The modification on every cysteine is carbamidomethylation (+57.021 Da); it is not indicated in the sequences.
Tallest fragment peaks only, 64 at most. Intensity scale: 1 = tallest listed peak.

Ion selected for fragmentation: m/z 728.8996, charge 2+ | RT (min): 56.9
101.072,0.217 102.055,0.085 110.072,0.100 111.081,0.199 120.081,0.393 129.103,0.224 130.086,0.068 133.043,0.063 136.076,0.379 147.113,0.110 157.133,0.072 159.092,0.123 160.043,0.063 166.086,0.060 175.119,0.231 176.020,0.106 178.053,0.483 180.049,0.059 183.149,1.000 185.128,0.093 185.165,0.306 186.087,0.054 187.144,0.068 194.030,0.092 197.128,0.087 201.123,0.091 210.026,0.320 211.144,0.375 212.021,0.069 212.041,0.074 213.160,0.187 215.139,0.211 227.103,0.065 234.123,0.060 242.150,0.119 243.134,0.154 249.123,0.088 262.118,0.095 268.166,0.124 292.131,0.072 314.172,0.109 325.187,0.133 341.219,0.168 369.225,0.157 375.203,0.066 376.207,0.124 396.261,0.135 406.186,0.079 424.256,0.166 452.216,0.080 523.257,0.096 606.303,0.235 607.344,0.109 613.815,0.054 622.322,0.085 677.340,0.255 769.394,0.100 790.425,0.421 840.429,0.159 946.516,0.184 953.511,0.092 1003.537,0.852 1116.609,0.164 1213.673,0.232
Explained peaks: 101.072 Q immonium; 120.081 F immonium; 129.103 y1-18; 130.086 y1-17; 136.076 Y immonium; 147.113 y1; 185.165 a2; 213.160 b2; 341.219 b3; 452.216 y4; 523.257 y5; 613.815 y11-18^2; 622.322 y6; 769.394 y7; 840.429 y8; 953.511 y9
Likeliest peptide: VIQYLAFVASSMK
P(correct): 0.99
Modified residues: none | Elemental formula: C68H109N15O18S | Theoretical neutral mass: 1455.7796 Da | Share of listed intensity explained: 24% | Cleavages seen: 9 of 12 | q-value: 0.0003 | Observed mass: 1455.785 Da | Residues the ladder does not order: V1-I2, S10-M12

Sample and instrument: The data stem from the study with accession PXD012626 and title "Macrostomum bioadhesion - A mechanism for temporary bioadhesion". Sample species: Macrostomum lignano. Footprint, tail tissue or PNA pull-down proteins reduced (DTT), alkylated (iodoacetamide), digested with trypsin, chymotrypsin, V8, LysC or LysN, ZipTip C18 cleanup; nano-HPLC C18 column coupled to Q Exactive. Recorded for this sample: strain: DV1; material: tail tissue; extract: deglycosylated. Digestion of the proteins employed trypsin. Instrument: Q Exactive (fragmentation by HCD).